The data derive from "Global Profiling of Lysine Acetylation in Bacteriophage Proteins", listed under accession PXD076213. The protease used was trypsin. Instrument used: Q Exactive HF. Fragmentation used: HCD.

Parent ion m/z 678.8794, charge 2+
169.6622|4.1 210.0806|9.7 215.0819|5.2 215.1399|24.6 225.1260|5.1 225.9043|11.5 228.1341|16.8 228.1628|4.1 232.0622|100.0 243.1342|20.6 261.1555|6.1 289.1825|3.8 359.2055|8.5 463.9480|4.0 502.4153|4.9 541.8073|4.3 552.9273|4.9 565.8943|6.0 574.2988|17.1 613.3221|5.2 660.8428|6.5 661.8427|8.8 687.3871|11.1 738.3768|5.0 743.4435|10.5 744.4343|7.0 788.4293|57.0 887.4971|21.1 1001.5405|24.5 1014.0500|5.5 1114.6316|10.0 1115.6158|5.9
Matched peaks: 359.2055 y3 +PSR, 574.2988 y5 +NT, 687.3871 y6 +I, 788.4293 y7 +T, 887.4971 y8 +V, 1001.5405 y9 +N, 1114.6316 y10 +L, 243.1342 b2 +EL, 225.1260 b2-H2O, 215.1399 a2, 228.1341 int LN
Peptide: ELLNVTINTPSR - 99%
Mods: none
Mass error: +2.5 ppm
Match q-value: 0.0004
Precursor neutral mass: 1355.744 Da
Order taken from the database: E1-L2, N8-T9, P10-R12